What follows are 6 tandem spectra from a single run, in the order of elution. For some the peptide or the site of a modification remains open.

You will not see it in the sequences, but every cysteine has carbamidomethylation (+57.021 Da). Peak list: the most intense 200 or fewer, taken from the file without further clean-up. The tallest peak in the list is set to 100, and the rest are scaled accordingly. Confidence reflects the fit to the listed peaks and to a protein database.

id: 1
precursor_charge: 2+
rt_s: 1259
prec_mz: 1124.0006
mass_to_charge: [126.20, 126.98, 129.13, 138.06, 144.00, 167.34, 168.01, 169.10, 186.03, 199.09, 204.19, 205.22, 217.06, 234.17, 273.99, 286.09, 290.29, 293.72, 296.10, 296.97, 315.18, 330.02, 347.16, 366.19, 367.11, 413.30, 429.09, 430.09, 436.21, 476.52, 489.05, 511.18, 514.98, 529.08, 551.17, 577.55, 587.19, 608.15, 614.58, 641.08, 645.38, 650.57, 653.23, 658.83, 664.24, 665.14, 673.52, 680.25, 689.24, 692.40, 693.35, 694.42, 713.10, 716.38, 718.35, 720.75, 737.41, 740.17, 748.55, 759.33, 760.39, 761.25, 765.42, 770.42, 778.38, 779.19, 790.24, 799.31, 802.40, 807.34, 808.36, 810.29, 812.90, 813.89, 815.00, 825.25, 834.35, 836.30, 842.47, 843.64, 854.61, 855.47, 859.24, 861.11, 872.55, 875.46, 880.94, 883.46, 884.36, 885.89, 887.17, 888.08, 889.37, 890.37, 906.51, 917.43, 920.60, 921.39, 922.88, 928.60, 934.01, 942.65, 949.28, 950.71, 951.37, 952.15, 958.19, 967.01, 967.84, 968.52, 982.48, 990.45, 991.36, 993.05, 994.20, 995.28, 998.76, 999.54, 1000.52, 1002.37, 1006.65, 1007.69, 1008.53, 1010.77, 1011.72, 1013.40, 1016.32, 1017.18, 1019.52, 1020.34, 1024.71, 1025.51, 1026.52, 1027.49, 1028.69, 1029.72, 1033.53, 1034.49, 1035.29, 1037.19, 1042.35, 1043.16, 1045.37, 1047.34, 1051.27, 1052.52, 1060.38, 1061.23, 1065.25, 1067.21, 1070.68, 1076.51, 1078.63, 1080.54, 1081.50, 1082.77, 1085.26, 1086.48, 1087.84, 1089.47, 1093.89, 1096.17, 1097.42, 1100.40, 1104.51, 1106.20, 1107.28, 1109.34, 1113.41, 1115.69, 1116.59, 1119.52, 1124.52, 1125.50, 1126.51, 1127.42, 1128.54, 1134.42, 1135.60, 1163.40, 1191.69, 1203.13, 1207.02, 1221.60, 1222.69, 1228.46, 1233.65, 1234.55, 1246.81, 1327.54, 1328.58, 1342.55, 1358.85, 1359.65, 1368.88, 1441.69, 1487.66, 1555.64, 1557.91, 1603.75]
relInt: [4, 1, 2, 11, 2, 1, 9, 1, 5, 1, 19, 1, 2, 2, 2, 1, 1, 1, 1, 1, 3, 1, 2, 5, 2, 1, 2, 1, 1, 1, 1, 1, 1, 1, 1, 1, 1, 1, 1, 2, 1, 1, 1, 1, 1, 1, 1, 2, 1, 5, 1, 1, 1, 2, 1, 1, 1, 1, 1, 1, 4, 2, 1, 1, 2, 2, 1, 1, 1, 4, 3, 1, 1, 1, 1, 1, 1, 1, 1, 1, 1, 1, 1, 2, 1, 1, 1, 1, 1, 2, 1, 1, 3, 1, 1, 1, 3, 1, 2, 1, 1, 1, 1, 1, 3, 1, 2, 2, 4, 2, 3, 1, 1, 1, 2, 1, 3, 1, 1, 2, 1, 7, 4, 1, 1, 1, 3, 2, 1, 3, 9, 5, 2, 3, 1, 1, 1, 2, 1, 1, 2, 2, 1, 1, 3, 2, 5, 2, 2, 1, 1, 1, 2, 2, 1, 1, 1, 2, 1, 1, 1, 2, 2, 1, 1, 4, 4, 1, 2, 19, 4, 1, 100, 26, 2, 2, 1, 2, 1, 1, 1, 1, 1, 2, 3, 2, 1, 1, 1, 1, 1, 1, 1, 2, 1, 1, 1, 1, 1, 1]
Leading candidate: KAN[+0.9840]DESNEHSDVIDSQ[+0.9840]ELSK
Match confidence: 0.90
Modified residues: deamidation on N3 and deamidation on Q16; Mass error: +2.0 ppm; Protein: Osteopontin (SPP1, P10451); Taxon: Homo sapiens
Peak labels: y18^2+ at 1024.71, b18^2+ at 1007.69, y6 at 692.40, b7 at 760.39, y7 at 807.34, b3 at 315.18, b8 at 889.37, y8 at 920.60, y11 at 1221.60, y17^2+ at 967.01, b7 13C at 761.25, y3 at 347.16, y1-H2O at 129.13, y2-NH3 at 217.06, b11 at 1228.46, y2 at 234.17, b10 at 1113.41, y10 at 1134.42, b8 13C at 890.37, b12 at 1327.54, y6 13C at 693.35, b12 13C at 1328.58, b4-NH3 at 413.30, y10 13C at 1135.60, y13 at 1487.66, b14 at 1555.64, y9 at 1019.52

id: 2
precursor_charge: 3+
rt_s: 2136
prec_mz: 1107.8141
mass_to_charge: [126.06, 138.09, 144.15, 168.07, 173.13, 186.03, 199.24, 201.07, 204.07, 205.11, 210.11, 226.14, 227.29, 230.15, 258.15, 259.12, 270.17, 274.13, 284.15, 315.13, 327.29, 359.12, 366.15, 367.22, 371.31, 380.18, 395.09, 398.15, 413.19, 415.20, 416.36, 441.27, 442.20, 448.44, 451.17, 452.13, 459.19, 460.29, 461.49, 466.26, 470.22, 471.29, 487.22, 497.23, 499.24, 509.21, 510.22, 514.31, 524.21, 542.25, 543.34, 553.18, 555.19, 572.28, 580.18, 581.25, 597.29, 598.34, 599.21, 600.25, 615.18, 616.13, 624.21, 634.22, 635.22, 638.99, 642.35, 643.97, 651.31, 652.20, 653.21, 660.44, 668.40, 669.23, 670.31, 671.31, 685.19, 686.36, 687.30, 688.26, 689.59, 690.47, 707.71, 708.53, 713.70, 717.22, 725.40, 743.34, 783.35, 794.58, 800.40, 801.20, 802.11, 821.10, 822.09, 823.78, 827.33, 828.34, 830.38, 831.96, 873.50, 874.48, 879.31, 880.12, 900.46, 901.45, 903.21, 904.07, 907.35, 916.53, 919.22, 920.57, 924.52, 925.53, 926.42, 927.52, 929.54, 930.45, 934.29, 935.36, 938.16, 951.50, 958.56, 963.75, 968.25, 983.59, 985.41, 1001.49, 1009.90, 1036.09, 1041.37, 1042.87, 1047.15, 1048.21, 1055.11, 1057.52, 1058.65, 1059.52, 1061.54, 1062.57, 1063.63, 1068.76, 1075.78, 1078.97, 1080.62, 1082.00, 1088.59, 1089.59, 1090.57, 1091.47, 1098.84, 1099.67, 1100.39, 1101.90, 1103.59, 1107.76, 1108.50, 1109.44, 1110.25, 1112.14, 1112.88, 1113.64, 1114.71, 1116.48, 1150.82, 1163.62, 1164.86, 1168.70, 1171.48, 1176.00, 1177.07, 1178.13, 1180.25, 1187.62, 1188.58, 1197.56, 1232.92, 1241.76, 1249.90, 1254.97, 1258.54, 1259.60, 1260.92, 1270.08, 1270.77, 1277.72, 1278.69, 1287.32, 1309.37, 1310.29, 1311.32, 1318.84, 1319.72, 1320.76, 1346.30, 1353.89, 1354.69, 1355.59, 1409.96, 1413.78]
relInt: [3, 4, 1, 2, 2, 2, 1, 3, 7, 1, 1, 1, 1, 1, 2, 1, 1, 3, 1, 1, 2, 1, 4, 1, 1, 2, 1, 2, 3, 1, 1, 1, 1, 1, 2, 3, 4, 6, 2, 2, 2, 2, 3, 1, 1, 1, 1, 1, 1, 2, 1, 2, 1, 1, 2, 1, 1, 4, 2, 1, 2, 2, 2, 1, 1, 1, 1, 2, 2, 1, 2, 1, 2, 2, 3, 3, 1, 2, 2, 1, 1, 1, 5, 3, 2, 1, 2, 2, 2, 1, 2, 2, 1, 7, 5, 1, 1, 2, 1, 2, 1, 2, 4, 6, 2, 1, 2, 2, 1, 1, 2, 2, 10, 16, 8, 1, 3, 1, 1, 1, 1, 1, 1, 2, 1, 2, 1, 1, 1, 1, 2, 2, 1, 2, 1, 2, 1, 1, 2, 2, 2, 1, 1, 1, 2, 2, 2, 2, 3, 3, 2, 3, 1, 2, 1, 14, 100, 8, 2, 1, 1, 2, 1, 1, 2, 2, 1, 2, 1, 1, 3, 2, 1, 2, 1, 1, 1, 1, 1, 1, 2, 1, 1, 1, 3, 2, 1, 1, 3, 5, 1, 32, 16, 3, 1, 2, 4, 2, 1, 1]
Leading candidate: AEGN[+0.9840]NQAPGEEEEEEEEATNTHPPASLPSQ[+0.9840]K
Match confidence: 0.50
Other candidates: AEGNN[+0.9840]QAPGEEEEEEEEATNTHPPASLPSQ[+0.9840]K 0.45
Localization is not certain.
Protein: Chromogranin-A (CHGA, P10645); Taxon: Homo sapiens
Peak labels, taking the likeliest candidate: y24^2+ at 1318.84, y9 at 925.53, y9 13C at 926.42, y4 at 460.29, a5 at 459.19, y7^2+ at 366.15, b6-NH3 at 598.34, y21^2+ at 1177.07, b2 at 201.07, b5 at 487.22, b7 at 686.36, b6 at 615.18, y11 at 1163.62, b8 at 783.35, y12 at 1277.72, y12 13C at 1278.69, y6 at 660.44

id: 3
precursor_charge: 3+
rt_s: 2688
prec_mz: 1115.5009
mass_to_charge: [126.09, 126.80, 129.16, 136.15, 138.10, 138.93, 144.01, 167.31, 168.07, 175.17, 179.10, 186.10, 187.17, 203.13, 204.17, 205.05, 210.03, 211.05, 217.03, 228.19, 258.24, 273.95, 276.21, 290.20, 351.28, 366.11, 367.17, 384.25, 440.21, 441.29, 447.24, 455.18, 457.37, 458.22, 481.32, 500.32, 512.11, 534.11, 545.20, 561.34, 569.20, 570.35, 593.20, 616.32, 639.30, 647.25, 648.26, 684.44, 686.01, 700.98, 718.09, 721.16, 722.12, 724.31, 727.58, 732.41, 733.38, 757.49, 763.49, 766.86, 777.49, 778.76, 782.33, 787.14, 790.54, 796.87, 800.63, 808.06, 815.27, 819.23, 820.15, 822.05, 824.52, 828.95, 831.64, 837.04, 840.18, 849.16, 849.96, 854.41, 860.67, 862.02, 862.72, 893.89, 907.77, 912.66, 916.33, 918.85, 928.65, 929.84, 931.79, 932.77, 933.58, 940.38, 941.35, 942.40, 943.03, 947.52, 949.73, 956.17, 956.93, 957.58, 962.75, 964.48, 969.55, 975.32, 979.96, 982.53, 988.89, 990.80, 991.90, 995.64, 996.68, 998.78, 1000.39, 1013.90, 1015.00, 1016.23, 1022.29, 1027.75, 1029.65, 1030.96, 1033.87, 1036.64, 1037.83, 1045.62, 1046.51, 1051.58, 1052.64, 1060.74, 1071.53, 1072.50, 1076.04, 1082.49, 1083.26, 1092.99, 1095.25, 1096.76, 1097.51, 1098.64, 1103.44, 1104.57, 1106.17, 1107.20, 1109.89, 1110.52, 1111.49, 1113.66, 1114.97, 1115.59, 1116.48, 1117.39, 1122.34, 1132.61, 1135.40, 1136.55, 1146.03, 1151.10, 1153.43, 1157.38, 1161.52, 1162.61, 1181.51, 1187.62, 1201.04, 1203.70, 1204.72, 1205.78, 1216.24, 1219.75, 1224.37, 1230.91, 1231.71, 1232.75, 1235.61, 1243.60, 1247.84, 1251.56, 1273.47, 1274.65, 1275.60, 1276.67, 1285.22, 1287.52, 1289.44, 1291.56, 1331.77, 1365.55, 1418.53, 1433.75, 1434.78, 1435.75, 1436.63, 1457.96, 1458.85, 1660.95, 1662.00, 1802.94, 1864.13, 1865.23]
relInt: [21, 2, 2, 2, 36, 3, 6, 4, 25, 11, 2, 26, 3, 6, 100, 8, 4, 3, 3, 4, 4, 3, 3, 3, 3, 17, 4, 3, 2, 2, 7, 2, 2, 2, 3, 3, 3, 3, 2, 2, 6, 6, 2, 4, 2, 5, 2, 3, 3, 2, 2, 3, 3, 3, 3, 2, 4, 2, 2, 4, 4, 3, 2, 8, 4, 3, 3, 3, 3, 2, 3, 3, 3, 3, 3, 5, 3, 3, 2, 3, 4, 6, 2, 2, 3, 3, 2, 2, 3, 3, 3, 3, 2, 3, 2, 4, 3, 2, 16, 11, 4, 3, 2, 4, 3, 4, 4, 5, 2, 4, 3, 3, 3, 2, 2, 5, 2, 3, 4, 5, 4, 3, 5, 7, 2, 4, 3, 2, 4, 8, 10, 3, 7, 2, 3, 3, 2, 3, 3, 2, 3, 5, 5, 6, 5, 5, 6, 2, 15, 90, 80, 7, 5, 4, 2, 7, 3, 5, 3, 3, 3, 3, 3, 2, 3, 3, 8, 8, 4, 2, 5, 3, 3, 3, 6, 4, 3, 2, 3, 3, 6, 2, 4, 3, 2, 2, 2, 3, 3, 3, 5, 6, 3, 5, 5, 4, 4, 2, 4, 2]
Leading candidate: AGHGHSADSSRQSGTPHAETSSGGQAASSHEQAR picked at isotope +1
Match confidence: 0.25
Peak labels: y1 at 175.17, y9 or y29-H2O^3+ at 956.17, b8 at 733.38, b2 at 129.16

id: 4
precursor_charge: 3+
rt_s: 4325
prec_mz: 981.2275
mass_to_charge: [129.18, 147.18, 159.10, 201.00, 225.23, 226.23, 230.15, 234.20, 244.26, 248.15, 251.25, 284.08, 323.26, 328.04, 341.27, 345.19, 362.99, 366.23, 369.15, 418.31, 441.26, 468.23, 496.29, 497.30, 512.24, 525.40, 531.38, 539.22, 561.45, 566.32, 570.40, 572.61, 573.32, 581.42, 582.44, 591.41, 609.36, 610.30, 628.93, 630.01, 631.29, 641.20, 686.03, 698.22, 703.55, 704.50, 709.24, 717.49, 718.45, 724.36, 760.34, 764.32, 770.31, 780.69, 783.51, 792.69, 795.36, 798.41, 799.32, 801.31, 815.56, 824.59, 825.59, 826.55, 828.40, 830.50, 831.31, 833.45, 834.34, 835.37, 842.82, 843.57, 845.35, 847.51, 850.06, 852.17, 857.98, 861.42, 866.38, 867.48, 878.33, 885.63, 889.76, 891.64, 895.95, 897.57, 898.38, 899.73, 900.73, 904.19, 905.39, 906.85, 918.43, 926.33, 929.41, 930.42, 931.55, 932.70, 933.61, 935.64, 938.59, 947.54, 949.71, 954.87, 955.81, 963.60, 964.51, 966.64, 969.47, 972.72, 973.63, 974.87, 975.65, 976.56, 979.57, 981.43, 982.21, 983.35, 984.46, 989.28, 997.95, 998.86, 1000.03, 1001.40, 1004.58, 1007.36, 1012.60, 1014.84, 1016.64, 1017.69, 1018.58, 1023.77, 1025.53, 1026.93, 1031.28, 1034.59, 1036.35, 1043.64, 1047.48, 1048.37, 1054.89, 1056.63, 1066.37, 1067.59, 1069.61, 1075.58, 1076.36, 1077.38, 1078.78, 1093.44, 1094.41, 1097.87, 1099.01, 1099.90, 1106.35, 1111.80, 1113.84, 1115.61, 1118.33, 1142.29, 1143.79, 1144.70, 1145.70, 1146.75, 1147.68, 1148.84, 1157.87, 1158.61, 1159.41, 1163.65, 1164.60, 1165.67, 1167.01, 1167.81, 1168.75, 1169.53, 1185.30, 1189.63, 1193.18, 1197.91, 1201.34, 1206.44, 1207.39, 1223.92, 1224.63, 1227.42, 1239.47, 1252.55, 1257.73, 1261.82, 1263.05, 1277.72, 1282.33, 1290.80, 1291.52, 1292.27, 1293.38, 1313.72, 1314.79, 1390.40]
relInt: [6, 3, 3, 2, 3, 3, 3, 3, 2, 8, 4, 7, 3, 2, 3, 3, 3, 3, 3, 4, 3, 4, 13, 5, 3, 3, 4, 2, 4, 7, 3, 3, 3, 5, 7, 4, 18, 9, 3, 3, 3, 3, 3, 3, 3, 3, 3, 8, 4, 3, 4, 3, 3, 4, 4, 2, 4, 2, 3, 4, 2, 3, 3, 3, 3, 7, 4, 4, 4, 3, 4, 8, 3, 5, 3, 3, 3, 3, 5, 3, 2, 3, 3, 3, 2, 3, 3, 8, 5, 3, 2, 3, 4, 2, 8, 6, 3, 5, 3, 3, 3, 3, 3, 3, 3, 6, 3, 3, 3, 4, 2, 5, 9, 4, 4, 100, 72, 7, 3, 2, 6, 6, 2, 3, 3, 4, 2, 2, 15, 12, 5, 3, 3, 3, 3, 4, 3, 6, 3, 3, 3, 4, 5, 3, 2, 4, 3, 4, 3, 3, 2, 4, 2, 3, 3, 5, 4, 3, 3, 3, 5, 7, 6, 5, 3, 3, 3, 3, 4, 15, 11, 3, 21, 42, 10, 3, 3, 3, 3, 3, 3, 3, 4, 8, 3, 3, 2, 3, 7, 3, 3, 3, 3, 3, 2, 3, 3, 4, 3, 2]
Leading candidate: SASLHLPKLSITGTYDLKSVLGQ[+0.9840]LGITK
Match confidence: 0.95
Modified residues: deamidation on Q23; Mass error: +2.4 ppm; Protein: Alpha-1-antitrypsin (SERPINA1, P01009); Taxon: Homo sapiens
Peak labels: y22^2+ at 1167.01, b6 at 609.36, y10 at 1016.64, b5 at 496.29, b6 13C at 610.30, y23^2+ at 1223.92, b17^2+ or y25^3+ at 899.73, y2 at 248.15, y7 at 717.49, y12 at 1257.73, y11 at 1144.70, y8 at 830.50, b18^2+ at 963.60, y11 13C at 1145.70, b5 13C at 497.30, y16^2+ at 847.51, y5 at 531.38, y8 13C at 831.31, a5 at 468.23, b20^2+ at 1056.63, b19^2+ at 1007.36, y4 at 418.31, b10 at 1034.59, y7 13C at 718.45, b25-H2O^2+ at 1282.33, b9 at 947.54, b2 at 159.10, y2-H2O at 230.15, y24^2+ at 1292.27, y1 at 147.18

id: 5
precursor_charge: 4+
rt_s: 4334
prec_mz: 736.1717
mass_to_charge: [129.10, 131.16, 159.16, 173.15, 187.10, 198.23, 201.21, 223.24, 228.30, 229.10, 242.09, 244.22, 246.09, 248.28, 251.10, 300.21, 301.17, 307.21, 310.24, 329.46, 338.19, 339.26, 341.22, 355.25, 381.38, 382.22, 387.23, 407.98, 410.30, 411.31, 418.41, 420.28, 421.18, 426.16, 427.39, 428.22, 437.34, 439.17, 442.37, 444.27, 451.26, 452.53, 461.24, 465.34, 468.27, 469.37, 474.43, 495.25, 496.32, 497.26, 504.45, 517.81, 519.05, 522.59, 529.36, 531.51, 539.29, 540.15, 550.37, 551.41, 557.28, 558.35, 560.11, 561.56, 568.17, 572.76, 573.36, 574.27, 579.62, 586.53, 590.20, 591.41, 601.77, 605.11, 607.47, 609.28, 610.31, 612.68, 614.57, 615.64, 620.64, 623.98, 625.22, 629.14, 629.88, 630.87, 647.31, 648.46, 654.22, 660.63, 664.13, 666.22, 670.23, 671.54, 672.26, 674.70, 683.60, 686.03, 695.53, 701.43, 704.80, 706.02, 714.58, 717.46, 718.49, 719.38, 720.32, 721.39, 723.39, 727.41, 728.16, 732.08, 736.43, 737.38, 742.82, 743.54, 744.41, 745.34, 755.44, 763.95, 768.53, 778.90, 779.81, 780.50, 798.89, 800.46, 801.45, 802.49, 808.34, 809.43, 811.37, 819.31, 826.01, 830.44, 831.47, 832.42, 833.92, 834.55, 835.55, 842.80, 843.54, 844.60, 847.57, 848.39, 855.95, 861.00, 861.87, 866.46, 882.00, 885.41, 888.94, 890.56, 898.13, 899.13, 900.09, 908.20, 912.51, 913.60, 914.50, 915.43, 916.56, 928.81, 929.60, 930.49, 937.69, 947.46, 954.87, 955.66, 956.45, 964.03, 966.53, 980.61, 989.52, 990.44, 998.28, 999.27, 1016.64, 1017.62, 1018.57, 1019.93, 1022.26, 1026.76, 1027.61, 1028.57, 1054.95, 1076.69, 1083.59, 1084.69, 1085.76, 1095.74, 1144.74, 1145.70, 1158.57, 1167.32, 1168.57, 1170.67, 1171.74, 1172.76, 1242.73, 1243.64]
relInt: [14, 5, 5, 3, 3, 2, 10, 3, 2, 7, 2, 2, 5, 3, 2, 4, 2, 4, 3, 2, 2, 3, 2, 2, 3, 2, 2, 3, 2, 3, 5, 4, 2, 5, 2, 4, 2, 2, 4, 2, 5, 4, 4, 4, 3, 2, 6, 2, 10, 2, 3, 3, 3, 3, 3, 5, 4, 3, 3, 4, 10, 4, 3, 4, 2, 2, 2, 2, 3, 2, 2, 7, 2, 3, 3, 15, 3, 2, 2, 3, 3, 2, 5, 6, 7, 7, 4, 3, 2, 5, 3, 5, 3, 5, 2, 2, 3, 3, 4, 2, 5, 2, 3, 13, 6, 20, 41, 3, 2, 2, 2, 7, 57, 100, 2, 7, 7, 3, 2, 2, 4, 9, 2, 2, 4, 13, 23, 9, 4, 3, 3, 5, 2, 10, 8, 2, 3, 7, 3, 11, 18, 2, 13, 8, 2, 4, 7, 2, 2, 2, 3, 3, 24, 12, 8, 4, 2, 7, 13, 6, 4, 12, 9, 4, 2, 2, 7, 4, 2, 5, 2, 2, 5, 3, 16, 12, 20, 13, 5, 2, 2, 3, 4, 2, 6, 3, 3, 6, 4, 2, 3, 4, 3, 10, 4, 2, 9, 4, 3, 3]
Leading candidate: SASLHLPKLSITGTYDLKSVLGQ[+0.9840]LGITK
Match confidence: 0.98
Modified residues: deamidation on Q23; Mass error: +1.4 ppm; Protein: Alpha-1-antitrypsin (SERPINA1, P01009); Taxon: Homo sapiens
Peak labels: y17^2+ at 898.13, y10 at 1016.64, y19^2+ at 998.28, b6 at 609.28, y1-H2O at 129.10, y16^2+ at 847.57, y7 at 717.46, y22^2+ at 1167.32, b5 at 496.32, y8 at 830.44, b8 at 834.55, y7 13C at 718.49, b9^2+ at 474.43, y5 at 531.51, a2 at 131.16, b3 at 246.09, b18^2+ at 964.03, b2 at 159.16, y14^2+ at 768.53, y11 at 1144.74, y2 at 248.28, b6 13C at 610.31, b8 13C at 835.55, b5 13C at 497.26, b4-H2O at 341.22

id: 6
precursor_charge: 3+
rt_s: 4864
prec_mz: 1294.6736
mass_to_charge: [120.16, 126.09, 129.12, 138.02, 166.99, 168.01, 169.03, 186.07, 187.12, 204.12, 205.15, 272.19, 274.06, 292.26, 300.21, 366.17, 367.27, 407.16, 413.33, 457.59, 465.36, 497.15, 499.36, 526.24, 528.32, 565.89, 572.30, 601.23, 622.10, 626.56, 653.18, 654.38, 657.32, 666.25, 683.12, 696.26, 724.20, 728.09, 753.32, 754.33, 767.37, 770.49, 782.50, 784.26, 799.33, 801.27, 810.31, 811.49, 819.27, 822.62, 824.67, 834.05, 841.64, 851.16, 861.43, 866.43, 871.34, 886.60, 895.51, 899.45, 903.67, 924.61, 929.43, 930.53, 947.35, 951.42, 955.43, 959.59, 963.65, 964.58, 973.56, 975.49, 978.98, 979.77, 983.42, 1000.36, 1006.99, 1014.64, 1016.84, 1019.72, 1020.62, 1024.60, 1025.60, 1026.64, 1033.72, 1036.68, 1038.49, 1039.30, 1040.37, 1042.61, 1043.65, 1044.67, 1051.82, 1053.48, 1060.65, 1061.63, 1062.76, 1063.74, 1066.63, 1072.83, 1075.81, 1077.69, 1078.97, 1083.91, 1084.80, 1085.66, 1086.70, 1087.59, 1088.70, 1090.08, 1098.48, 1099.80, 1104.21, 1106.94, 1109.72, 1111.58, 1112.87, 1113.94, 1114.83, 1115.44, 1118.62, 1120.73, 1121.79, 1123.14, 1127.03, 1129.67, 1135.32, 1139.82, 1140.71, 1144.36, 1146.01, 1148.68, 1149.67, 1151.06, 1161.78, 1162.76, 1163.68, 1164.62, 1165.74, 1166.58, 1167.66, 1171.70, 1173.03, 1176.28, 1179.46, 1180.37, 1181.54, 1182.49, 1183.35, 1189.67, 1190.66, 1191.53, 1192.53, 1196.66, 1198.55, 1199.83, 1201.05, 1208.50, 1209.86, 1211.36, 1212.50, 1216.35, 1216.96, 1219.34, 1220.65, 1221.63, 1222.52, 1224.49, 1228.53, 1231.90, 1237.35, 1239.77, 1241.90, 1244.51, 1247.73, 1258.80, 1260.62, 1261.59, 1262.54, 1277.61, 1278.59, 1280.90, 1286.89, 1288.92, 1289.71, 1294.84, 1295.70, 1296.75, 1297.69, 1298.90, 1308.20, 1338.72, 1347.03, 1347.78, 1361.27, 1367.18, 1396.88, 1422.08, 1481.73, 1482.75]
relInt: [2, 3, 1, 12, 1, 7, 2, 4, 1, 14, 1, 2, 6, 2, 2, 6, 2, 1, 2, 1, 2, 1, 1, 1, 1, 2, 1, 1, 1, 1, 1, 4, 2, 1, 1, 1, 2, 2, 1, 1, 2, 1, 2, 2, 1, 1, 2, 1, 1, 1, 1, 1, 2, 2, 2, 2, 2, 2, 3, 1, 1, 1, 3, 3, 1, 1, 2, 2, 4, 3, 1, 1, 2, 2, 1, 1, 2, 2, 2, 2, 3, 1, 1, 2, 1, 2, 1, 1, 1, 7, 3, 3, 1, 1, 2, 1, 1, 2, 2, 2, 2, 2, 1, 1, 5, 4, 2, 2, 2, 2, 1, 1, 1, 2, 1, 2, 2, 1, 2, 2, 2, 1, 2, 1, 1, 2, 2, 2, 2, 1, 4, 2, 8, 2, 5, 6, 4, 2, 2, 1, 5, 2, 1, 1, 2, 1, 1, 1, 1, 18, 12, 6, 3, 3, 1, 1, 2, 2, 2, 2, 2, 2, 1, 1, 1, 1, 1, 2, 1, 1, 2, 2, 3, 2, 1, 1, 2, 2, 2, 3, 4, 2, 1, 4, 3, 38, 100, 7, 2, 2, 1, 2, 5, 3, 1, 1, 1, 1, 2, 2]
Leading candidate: RTVAAPSVFIFPPSDEQ[+0.9840]LKSGTASVVCLLNNFYPR
Match confidence: 0.45
Other candidates: RTVAAPSVFIFPPSDEQLKSGTASVVCLLNNFYPR picked at isotope +1 0.10
Peak labels, taking the likeliest candidate: b11 at 1189.67, b11 13C at 1190.66, b10 at 1042.61, y19^2+ at 1084.80, precursor-H2O^3+ at 1288.92, y17^2+ at 963.65, b10 13C at 1043.65, b9 at 929.43, y9 at 1196.66, y10-H2O at 1277.61, b9 13C at 930.53, y6 at 810.31, y23^2+ at 1298.90, b22^2+ at 1165.74, b8 at 782.50, imm(F) at 120.16, y8 at 1036.68, y12 at 1481.73, b23^2+ at 1201.05, b18^2+ at 978.98, y12 13C at 1482.75, y2 at 272.19, b9^2+ at 465.36, b11-H2O at 1171.70, b5 at 499.36, b12 at 1286.89, y5 at 696.26, a1 at 129.12, y6 13C at 811.49, b10-NH3 at 1025.60, b10-H2O at 1024.60

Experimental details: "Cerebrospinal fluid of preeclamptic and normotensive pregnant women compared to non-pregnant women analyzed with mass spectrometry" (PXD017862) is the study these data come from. The sample originates from Homo sapiens. The peptides result from digestion with trypsin. The instrument in this experiment was Orbitrap Fusion Lumos; ions were fragmented by HCD. Low-resolution MS/MS; allow 0.5 m/z on fragment masses.